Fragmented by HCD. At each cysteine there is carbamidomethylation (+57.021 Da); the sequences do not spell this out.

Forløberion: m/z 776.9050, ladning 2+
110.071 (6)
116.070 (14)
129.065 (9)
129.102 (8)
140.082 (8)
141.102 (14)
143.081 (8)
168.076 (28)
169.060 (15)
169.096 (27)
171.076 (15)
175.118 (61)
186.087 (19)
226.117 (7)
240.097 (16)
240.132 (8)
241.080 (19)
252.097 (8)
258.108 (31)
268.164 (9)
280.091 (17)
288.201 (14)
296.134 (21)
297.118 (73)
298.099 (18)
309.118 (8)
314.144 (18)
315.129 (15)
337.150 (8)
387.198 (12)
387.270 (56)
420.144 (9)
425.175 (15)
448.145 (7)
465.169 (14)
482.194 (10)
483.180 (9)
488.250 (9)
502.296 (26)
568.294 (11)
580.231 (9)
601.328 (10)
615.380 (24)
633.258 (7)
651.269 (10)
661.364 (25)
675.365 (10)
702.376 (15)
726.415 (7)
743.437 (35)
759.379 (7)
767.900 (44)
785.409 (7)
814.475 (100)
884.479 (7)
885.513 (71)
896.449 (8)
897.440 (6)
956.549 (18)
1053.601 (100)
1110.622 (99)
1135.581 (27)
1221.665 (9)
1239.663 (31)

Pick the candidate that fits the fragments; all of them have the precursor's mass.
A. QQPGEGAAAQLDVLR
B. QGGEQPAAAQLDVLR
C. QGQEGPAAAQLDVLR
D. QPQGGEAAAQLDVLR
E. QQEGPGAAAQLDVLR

Which one? C, QGQEGPAAAQLDVLR.

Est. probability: 99%
Annotated peaks:
141.102 int PA-28
143.081 int AA
168.076 b2-18
169.060 b2-17
169.096 int PA
175.118 y1
186.087 b2
226.117 int GPA
240.097 int QE-18
240.132 int PAA
258.108 int QE
288.201 y2
296.134 b3-18
297.118 b3-17
314.144 b3
315.129 int GQE
387.270 y3
425.175 b4-18
482.194 b5-18
483.180 b5-17
502.296 y4
580.231 b6-17
615.380 y5
651.269 b7-17
675.365 y13-18(2+)
726.415 y6-17
743.437 y6
767.900 p-18(2+)
814.475 y7
885.513 y8
956.549 y9
1053.601 y10
1110.622 y11
1221.665 y12-18
1239.663 y12